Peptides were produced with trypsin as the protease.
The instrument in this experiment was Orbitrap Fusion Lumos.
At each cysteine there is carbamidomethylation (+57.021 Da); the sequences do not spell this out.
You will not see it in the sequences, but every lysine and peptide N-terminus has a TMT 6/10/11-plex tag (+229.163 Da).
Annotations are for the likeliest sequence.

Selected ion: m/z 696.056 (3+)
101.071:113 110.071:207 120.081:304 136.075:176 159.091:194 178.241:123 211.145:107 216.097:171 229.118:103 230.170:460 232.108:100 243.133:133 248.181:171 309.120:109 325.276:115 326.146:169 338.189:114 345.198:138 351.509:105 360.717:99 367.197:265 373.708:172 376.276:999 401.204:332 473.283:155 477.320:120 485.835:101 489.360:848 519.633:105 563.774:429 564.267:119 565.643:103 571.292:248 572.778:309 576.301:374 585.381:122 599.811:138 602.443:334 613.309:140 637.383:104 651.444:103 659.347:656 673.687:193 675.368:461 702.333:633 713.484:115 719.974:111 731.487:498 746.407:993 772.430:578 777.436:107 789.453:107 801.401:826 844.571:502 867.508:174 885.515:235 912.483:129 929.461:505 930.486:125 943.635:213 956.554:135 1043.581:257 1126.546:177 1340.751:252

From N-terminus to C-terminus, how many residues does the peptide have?
Its length is 19 residues.

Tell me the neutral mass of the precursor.
The value is 2085.146 Da, the product of (m/z − 1.00728) and 3.

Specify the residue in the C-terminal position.
Arginine [R].

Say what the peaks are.
y5 at 473.283; y7 at 659.347; y8 at 772.430; y9 at 885.515; y10 at 956.554; y14 at 1340.751; b3 at 576.301; b4 at 675.368; b5 at 746.407; b7 at 930.486; b8 at 1043.581; y9-H2O at 867.508; b7-H2O at 912.483; Q immonium at 101.071; tag ion at 230.170

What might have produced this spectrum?
MSQVAPSLSALIGEAVGAR - almost certain
Probable co-eluting peptide: DPEMVQNTVLELIK/3 at m/z 696.40, with y1 at 376.276; y2 at 489.360; b3 at 571.292; y3 at 602.443; b4 at 702.333; y4 at 731.487; b5 at 801.401; y5 at 844.571; b6 at 929.461; y6 at 943.635